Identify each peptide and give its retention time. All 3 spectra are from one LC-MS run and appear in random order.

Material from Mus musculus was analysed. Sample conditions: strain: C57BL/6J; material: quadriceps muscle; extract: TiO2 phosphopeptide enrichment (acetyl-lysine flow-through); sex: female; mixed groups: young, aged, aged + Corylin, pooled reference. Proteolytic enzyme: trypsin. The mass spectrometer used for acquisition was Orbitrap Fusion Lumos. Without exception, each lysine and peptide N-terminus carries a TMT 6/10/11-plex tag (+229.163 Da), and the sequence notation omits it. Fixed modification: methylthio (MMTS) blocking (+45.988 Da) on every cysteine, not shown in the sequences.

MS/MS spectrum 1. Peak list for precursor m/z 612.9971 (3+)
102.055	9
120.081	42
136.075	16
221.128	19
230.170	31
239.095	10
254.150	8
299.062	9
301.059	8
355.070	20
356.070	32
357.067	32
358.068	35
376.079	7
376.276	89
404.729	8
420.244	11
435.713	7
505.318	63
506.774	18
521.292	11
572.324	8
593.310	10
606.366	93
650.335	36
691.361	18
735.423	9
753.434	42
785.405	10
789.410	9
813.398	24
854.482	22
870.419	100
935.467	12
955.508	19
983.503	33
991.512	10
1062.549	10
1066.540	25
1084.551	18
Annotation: 376.276 y1 | 505.318 y2 | 606.366 y3 | 753.434 y4 | 854.482 y5 | 420.244 b1 | 521.292 b2 | 650.335 b3 | 813.398 b4 | 870.419 b5 | 983.503 b6 | 1084.551 b7 | 735.423 y4-H2O | 1066.540 b7-H2O | 785.405 a4 | 955.508 a6 | 102.055 immonium E | 120.081 immonium F | 136.075 immonium Y | 230.170 tag ion
Peptide call: W(+3.99)TEYGLTFTEK
Chance of being right: 90%
RT (min): 66.2

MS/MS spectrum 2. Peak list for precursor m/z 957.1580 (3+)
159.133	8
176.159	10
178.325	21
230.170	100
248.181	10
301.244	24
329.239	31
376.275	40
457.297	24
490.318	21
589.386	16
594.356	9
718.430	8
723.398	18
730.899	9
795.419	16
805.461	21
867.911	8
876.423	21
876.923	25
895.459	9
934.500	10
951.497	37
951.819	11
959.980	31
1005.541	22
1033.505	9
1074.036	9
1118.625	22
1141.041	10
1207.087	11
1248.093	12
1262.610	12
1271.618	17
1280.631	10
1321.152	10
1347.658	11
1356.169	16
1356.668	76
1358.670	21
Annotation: 376.275 y1 | 490.318 y2 | 589.386 y3 | 718.430 y4 | 805.461 y5 | 934.500 y6 | 1005.541 y7 | 1118.625 y8 | 730.899 y11++ | 795.419 y12++ | 895.459 y14++ | 959.980 y15++ | 1074.036 y17++ | 1207.087 y19++ | 329.239 b1 | 457.297 b2 | 594.356 b3 | 723.398 b4 | 1280.631 b9 | 876.423 b13++ | 1141.041 b18++ | 1262.610 b9-H2O | 867.911 b13-NH3++ | 301.244 a1 | 230.170 tag ion | 876.923 b13++ isotope
Peptide call: VQHELDEAEERADIAESQ(+0.98)VNK
Chance of being right: 99%
RT (min): 59.4

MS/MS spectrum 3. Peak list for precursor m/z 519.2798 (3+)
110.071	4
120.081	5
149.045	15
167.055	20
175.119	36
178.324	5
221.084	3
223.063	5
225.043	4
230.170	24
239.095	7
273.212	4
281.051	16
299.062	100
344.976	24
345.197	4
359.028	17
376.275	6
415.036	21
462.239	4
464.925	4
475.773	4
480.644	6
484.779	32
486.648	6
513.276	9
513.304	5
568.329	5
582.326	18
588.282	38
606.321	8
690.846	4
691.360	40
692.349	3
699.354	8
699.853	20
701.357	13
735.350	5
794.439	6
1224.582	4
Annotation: 175.119 y1 | 484.779 y5++ | 606.321 y8++ | 345.197 b1 | 588.282 b4 | 735.350 b5 | 582.326 b7++ | 691.360 b8++ | 513.276 precursor-H2O+++ | 794.439 internal-FAKW(+31.99) | 120.081 immonium F | 230.170 tag ion
Peptide call: DGADFAKW(+31.99)R
Chance of being right: 90%
RT (min): 33.9